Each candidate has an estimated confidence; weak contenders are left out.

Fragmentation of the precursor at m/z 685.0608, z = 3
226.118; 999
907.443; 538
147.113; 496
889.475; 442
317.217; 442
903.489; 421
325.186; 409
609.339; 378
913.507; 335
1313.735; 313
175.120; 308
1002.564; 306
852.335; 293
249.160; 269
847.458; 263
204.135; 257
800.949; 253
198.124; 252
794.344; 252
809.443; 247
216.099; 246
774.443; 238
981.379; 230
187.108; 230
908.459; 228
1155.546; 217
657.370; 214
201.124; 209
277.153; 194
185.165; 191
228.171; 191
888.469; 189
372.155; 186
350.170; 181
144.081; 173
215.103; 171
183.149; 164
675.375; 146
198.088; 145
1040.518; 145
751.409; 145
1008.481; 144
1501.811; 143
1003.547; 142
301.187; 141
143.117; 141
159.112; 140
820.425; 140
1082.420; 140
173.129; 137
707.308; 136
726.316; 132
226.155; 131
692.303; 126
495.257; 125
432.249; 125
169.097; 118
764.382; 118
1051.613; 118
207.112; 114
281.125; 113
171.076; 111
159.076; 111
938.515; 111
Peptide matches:
  KVPQVSTPTLVEVSRS[+27.9949]LGK | tentative, 50%
  KVPQVSTPTLVEVS[+27.9949]RSLGK | doubtful, 35%
Too few site-determining ions to place the modification firmly.
From protein: Albumin (ALB, P02769); Residues: 437-455; Protein's organism: Bos taurus; Measured neutral mass: 2052.161 Da
Assigned peaks (first sequence):
mz,ion
147.113,y(1)
159.112,y(3) 2+
187.108,y(2)-NH3
204.135,y(2)
228.171,b(2)
317.217,y(3)
325.186,internal-VPQ
432.249,y(4)
609.339,y(17) 3+
657.370,y(12) 2+
675.375,y(6)
751.409,y(14) 2+
774.443,y(7)
800.949,y(15) 2+
903.489,y(8)
913.507,y(17) 2+
938.515,b(9)
1002.564,y(9)
1051.613,b(10)
1313.735,y(12)
1501.811,y(14)

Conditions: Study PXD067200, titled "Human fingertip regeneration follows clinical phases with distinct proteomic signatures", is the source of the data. Sample: Homo sapiens. Wound fluid proteins separated by gel; gel regions excised, reduced, alkylated, in-gel trypsin digested; retention time peptide standards spiked; nano-LC with trap column, 90 min gradient; Q Exactive HF data-dependent acquisition, label-free. The sample: material: wound fluid; clinical group: fingertip amputation wound; treatment: silicone finger cap. Proteins were digested with trypsin. MS instrument: Q Exactive HF.